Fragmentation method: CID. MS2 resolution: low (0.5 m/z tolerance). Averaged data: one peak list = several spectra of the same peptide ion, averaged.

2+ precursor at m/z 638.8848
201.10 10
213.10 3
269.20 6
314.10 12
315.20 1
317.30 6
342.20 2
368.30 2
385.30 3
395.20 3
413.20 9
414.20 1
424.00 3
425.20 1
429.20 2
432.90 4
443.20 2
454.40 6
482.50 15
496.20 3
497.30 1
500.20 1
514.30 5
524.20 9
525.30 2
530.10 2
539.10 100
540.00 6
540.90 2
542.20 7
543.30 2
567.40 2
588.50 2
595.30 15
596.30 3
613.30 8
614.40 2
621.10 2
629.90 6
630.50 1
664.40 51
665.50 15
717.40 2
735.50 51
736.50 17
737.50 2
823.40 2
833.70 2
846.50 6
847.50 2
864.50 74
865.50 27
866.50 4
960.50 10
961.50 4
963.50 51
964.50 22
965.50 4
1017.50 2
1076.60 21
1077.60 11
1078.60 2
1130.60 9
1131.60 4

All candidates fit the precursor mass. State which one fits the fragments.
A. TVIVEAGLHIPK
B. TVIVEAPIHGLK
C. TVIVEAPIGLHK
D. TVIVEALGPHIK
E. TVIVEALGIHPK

Option: B; peptide: TVIVEAPIHGLK. Matched ions (b and y): 16 for A, 22 for B, 19 for C, 17 for D and 16 for E.

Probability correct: 99%
Fragment matches: b2 at 201.10, b3 at 314.10, y3 at 317.30, a4 at 385.30, b4-H2O at 395.20, b4 at 413.20, b4 13C at 414.20, y8++ at 432.90, y4 at 454.40, y9++ at 482.50, a5 at 514.30, b5-H2O at 524.20, b5-H2O 13C at 525.30, y10++ at 539.10, b5 at 542.20, b5 13C at 543.30, b6-H2O at 595.30, b6 at 613.30, b6 13C at 614.40, precursor-H2O++ at 629.90, y6 at 664.40, y6 13C at 665.50, y7 at 735.50, y7 13C at 736.50, b8 at 823.40, y8-H2O at 846.50, y8 at 864.50, y8 13C at 865.50, b9 at 960.50, b9 13C at 961.50, y9 at 963.50, y9 13C at 964.50, b10 at 1017.50, y10 at 1076.60, y10 13C at 1077.60, b11 at 1130.60, b11 13C at 1131.60